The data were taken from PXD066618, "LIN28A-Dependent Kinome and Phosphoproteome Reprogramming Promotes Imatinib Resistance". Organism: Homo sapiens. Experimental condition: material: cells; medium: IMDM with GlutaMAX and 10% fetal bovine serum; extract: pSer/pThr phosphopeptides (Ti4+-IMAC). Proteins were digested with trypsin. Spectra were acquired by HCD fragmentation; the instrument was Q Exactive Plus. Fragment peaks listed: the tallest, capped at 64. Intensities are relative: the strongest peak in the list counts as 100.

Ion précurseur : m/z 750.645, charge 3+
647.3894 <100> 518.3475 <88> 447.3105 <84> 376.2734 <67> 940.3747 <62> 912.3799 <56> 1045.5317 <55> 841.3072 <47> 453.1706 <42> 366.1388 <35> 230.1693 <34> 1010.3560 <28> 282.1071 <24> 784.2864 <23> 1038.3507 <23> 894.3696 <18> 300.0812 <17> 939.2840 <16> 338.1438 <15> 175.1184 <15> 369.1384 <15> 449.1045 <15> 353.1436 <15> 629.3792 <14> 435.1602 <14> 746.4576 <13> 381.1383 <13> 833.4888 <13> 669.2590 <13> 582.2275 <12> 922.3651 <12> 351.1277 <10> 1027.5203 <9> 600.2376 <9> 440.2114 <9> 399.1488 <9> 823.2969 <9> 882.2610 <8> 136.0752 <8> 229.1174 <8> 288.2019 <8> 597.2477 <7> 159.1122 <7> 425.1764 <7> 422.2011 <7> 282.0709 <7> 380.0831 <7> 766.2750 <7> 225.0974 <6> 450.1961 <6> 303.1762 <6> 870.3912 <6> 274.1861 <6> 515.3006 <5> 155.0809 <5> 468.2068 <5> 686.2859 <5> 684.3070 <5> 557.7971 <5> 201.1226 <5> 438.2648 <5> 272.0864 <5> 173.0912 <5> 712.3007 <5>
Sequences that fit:
1. [Acetyl]-ADHSFS[Phospho]DGVPS[Phospho]DSVEAAK[TMT6plex] 0.90
PTMs: acetylation on the N-terminus, phosphorylation on S6, phosphorylation on S11 and a TMT 6/10/11-plex tag on K18; Formula: C86[13C]4H139N22[15N]O40P2; Explained intensity: 66%; Bonds covered: 12 of 17
Assignments:
201.1226,internal-VE-28
225.0974,internal-HS
229.1174,internal-VE
230.1693,cleaved tag
338.1438,a3
366.1388,b3
376.2734,y1
380.0831,internal-PS[Phospho]D
425.1764,a4
435.1602,b4-18
447.3105,y2
453.1706,b4
518.3475,y3
557.7971,y9-98(2+)
582.2275,b5-18
600.2376,b5
629.3792,y4-18
647.3894,y4
669.2590,b6-98
746.4576,y5
784.2864,b7-98
833.4888,y6
841.3072,b8-98
882.2610,b7
939.2840,b8
940.3747,b9-98
1010.3560,a9
1038.3507,b9